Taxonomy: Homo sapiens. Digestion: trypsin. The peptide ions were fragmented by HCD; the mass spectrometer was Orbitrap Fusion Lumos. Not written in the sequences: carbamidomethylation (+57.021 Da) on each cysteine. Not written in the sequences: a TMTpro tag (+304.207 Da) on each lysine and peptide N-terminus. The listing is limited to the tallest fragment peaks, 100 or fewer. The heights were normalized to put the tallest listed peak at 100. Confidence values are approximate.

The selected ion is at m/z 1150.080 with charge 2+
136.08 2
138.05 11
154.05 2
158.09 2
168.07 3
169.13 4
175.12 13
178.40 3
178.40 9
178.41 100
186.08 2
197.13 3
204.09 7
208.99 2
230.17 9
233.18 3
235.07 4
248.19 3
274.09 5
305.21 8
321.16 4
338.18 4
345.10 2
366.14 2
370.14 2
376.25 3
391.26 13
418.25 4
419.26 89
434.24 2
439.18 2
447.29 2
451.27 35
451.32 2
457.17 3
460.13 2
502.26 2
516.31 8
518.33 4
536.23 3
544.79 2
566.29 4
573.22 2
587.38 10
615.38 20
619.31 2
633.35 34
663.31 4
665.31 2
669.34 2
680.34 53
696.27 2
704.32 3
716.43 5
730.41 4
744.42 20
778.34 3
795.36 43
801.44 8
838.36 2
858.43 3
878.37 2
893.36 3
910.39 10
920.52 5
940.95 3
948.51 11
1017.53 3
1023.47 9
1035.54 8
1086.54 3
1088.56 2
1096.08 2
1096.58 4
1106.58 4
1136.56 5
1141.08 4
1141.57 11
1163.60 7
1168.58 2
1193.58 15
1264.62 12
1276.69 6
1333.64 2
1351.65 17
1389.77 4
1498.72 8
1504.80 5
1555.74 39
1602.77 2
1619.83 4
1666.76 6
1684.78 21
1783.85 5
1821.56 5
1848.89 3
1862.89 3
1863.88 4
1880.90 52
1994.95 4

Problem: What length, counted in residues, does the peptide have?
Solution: 18 residues in total.

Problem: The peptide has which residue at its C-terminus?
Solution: Arginine, R.

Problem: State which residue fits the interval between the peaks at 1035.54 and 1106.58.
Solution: With a residue mass of 71.04, alanine (A) matches the gap of 71.04.

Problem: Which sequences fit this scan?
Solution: NPVEGFSAGLIDDNDLYR (near certain)

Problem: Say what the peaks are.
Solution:
175.12  y1
338.18  y2
451.27  y3
566.29  y4
680.34  y5
795.36  y6
910.39  y7
1023.47  y8
1136.56  y9
1193.58  y10
1264.62  y11
1351.65  y12
1498.72  y13
1555.74  y14
1684.78  y15
1783.85  y16
1880.90  y17
940.95  y17++
419.26  b1
516.31  b2
615.38  b3
744.42  b4
801.44  b5
948.51  b6
1035.54  b7
1106.58  b8
1163.60  b9
1276.69  b10
1389.77  b11
1504.80  b12
1619.83  b13
1848.89  b15
158.09  y1-NH3
321.16  y2-NH3
434.24  y3-NH3
663.31  y5-NH3
778.34  y6-NH3
893.36  y7-NH3
1333.64  y12-H2O
1666.76  y15-H2O
1862.89  y17-H2O
1863.88  y17-NH3
1017.53  b7-H2O
1088.56  b8-H2O
391.26  a1
587.38  a3
716.43  a4
920.52  a6
1141.08  precursor-H2O++
1141.57  precursor-NH3++
169.13  int PV-CO
197.13  int PV
345.10  int DDN
460.13  int DDND
136.08  immonium Y
305.21  intact tag

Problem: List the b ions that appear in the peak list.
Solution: b1, b2, b3, b4, b5, b6, b7, b8, b9, b10, b11, b12, b13 and b15.

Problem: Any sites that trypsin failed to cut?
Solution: Count: 0.

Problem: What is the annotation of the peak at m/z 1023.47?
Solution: The peak at m/z 1023.47 is assigned to y8, which represents the last 8 residues (IDDNDLYR), charge 1+.